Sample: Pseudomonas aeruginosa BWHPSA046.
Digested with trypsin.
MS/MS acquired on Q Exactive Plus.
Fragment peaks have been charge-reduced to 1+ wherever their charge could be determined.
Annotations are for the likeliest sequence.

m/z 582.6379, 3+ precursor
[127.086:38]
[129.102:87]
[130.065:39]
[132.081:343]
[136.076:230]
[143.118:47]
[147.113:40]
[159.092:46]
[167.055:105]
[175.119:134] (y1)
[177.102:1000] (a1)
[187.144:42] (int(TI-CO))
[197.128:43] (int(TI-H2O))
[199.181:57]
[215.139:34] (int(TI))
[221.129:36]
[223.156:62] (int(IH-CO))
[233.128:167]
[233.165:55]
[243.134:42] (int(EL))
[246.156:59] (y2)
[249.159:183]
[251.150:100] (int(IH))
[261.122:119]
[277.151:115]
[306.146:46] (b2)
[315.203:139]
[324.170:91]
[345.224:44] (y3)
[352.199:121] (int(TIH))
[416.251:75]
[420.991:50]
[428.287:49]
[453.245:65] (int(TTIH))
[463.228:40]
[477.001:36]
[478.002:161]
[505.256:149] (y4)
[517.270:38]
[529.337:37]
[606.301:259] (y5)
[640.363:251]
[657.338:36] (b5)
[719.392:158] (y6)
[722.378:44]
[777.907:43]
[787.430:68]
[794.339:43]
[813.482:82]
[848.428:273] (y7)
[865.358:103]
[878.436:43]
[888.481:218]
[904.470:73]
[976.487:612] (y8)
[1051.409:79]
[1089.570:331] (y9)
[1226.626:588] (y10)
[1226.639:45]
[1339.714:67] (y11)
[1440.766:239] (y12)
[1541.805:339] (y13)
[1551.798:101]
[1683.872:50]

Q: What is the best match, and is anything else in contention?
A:
#1 [+57.0215]-FTTIHIQELTC[+57.0215]VAR (0.85)

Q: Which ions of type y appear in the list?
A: y1, y2, y3, y4, y5, y6, y7, y8, y9, y10, y11, y12 and y13.